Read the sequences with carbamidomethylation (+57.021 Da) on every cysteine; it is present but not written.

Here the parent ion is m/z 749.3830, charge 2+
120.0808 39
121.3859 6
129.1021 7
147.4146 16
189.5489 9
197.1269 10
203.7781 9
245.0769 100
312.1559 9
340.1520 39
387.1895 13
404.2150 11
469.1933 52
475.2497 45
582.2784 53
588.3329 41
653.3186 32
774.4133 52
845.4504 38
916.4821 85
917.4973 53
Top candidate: [-18.0106]-EIDEIAAWLAQEK
P(correct): 75%
Competing matches: none
Neutral mass: 1496.751 Da
Identified fragments: 404.2150: y3, 475.2497: y4, 588.3329: y5, 774.4133: y6, 845.4504: y7, 916.4821: y8, 340.1520: b3, 469.1933: b4, 582.2784: b5, 653.3186: b6, 129.1021: y1-H2O, 387.1895: y3-NH3, 197.1269: a2, 312.1559: a3, 245.0769: internal DE

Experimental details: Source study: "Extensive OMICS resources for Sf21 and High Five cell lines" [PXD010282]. Organisms in this study: Spodoptera frugiperda and Trichoplusia ni. Recorded for this sample: strain: High Five; material: cells; extract: tryptic peptides, high pH reversed-phase prefractionated; method: MaxQuant Andromeda peak list, HCD FTMS. The digest was prepared with trypsin. Multiply charged fragments may be listed at their singly charged m/z, since the data were charge-deconvoluted.